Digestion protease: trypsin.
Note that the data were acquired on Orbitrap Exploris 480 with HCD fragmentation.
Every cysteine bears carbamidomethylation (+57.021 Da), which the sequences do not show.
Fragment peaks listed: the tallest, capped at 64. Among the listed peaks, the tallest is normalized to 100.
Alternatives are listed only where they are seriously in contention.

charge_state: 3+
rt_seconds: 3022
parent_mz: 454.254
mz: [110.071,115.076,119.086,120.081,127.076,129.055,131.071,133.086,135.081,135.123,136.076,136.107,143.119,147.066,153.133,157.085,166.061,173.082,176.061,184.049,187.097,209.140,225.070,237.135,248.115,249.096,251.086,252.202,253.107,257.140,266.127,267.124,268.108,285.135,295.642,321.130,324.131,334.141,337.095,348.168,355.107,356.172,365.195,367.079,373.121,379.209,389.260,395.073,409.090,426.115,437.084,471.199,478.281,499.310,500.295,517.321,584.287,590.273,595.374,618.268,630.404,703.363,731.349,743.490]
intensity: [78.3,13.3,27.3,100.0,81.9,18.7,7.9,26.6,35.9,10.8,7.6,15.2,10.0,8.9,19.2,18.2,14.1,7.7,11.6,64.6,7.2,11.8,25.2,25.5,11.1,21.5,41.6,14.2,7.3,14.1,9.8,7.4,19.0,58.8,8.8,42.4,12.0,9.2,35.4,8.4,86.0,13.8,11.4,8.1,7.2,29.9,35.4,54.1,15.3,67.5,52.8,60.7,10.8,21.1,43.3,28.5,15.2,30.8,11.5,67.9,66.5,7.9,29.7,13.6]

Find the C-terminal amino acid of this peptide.
Lysine [K].

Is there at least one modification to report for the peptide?
Yes. To report: a heavy SILAC label on K11.

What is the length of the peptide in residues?
It contains 11 residues.

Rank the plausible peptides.
  FHADFLLQHVK[Label:13C(6)] | 0.99

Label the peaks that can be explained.
y(1) +K[Label:13C(6)] (153.133), y(2) +V (252.202), y(3) +H (389.260), y(4) +Q (517.321), y(5) +L (630.404), y(6) +L (743.490), b(2) +FH (285.135), b(3) +A (356.172), b(4) +D (471.199), b(5) +F (618.268), b(6) +L (731.349), y(1)-H2O (135.123), y(1)-NH3 (136.107), y(4)-H2O (499.310), y(4)-NH3 (500.295), b(2)-H2O (267.124), a(2) (257.140), a(5) (590.273), internal HAD (324.131), internal ADF (334.141), internal QHV (365.195), internal LQH (379.209), internal LQHV (478.281), imm(H) (110.071), imm(F) (120.081)

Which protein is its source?
Serine hydrolase BPHL (Bphl, Q8R164), residues 250 to 260.

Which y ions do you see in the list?
y1, y2, y3, y4, y5 and y6.

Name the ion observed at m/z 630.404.
The peak at m/z 630.404 is the ion y(5), which here means the last 5 residues (LQHVK), charge 1+.